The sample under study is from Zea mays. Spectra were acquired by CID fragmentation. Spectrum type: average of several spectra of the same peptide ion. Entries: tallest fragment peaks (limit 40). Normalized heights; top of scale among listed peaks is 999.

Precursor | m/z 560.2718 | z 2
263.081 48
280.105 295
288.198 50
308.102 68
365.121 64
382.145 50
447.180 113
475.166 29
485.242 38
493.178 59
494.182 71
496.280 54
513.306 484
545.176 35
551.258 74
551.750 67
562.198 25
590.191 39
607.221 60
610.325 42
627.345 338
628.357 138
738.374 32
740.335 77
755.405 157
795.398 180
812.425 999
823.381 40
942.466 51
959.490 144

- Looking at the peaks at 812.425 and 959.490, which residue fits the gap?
  With a residue mass of 147.068, phenylalanine (F) matches the gap of 147.065.

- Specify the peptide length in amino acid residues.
  Its length is 9 residues.

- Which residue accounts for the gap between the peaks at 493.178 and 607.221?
  Observed 114.043, residue mass 114.043, matched to asparagine (N).

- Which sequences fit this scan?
  C(cam)FGQNPQLR [high, 99%]

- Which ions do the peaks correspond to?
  {"y2": 288.198, "y4": 513.306, "y5": 627.345, "y6": 755.405, "y7": 812.425, "y8": 959.490, "b2": 308.102, "b3": 365.121, "b4": 493.178, "b5": 607.221, "y4-NH3": 496.280, "y5-NH3": 610.325, "y6-NH3": 738.374, "y7-NH3": 795.398, "y8-NH3": 942.466, "b4-H2O": 475.166, "b5-NH3": 590.191, "a2": 280.105, "precursor-H2O^2": 551.258, "precursor-NH3^2": 551.750, "y5 13C": 628.357}

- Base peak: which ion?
  The signal at m/z 812.425 corresponds to y7, namely the last 7 residues (GQNPQLR), charge 1+.

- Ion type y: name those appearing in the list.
  y2, y4, y5, y6, y7 and y8.

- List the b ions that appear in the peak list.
  b2, b3, b4 and b5.

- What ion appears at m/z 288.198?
  That peak, m/z 288.198, is y2: the last 2 residues (LR), charge 1+.